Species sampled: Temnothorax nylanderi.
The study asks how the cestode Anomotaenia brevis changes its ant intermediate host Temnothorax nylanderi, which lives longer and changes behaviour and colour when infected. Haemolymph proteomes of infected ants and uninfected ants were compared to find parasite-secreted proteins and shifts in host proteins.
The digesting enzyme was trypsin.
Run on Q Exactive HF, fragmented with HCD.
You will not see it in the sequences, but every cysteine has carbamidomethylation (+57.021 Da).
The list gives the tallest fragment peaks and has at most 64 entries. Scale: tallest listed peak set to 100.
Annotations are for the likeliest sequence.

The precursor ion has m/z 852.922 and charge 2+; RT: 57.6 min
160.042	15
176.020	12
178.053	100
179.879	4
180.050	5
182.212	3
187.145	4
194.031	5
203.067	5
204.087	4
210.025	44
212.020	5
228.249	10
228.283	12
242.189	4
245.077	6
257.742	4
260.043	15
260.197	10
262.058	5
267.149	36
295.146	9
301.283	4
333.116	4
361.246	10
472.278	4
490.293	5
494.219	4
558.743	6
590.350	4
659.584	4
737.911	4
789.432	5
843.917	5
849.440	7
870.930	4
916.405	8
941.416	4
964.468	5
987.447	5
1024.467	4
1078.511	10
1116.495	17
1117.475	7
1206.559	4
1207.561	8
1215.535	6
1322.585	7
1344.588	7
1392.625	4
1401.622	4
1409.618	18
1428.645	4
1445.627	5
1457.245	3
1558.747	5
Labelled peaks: 260.197 (y2 +LK) | 361.246 (y3 +T) | 490.293 (y4 +E) | 789.432 (y7 +AEV) | 916.405 (b8) | 987.447 (b9 +A) | 494.219 (b9(2+)) | 1116.495 (b10 +E) | 558.743 (b10(2+)) | 1215.535 (b11 +V) | 1344.588 (b12 +E) | 1445.627 (b13 +T) | 1558.747 (b14 +L) | 242.189 (y2-18) | 472.278 (y4-18) | 843.917 (prec-18(2+))
Call: DITRDEADAEVETLK (prob. 99%)
Formula: C70H117N19O30; Theoretical neutral mass: 1703.8214 Da; Share of listed intensity explained: 20%